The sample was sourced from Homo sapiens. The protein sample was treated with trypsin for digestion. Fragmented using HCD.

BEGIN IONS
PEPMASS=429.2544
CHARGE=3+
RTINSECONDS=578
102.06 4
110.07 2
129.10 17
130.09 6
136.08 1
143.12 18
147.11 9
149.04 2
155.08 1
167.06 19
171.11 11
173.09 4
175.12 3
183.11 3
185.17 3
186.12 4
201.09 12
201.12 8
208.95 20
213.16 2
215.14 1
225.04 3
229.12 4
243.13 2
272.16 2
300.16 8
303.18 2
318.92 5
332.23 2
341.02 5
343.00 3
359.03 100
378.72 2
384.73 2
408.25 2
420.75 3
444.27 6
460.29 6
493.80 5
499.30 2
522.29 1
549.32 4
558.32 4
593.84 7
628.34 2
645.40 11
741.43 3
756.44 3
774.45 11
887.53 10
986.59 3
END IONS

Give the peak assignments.
y1 at 147.11; y3 at 332.23; y5 at 460.29; y7 at 645.40; y8 at 774.45; y9 at 887.53; y9^2 at 444.27; y10 at 986.59; y10^2 at 493.80; y11^2 at 558.32; y12^2 at 593.84; b2 at 171.11; b3 at 300.16; y1-H2O at 129.10; y1-NH3 at 130.09; y8-H2O at 756.44; y8-H2O^2 at 378.72; y11-H2O^2 at 549.32; a2 at 143.12; a3 at 272.16; immonium E at 102.06

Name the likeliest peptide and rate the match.
VAEVLEGKGAGKK
Estimated confidence: 99%

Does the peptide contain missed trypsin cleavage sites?
After K8 and K12; 2 in total.

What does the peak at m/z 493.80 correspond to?
The ion at m/z 493.80 is y10^2, corresponding to the last 10 residues (VLEGKGAGKK), charge 2+.